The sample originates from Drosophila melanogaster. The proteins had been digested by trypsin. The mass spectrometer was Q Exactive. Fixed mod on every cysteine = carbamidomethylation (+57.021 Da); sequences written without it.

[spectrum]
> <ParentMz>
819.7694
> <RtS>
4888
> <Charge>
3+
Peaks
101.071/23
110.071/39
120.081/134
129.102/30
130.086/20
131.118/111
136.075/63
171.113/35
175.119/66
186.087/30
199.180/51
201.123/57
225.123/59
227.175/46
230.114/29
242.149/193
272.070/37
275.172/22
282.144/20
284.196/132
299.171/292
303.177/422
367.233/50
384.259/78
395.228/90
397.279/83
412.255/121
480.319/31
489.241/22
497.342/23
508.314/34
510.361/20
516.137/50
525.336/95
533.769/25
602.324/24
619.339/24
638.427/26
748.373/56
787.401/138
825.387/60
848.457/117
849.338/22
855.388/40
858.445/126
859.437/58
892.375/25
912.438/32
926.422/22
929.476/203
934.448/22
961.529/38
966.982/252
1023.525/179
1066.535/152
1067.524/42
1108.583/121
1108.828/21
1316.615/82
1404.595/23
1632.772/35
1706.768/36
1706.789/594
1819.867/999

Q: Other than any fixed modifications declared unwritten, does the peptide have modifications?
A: No modification to report.

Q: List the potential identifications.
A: IQGLLIIGGFESYHAAGQIADQR
P(correct): 0.99

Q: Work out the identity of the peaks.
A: y1 +R = 175.12 | y2 +Q = 303.18 | y4 +AD = 489.24 | y5 +I = 602.32 | y7 +GQ = 787.40 | y8 +A = 858.45 | y9 +A = 929.48 | y10 +H = 1066.54 | y10 2+ = 533.77 | y12 +SY = 1316.62 | y15 2+ +GFE = 825.39 | y16 +G = 1706.79 | y17 +I = 1819.87 | y18 2+ +I = 966.98 | y19 2+ +L = 1023.53 | y21 2+ +GL = 1108.58 | b2 +IQ = 242.15 | b3 +G = 299.17 | b4 +L = 412.26 | b5 +L = 525.34 | b6 +I = 638.43 | y9-NH3 = 912.44 | b2-NH3 = 225.12 | b3-NH3 = 282.14 | b4-NH3 = 395.23 | b5-NH3 = 508.31 | a4 = 384.26 | a5 = 497.34 | int. GL = 171.11 | int. QG = 186.09 | int. LL-CO = 199.18 | int. LL = 227.18 | int. GLL = 284.20 | int. GLLI = 397.28 | Q immonium = 101.07 | H immonium = 110.07 | F immonium = 120.08 | Y immonium = 136.08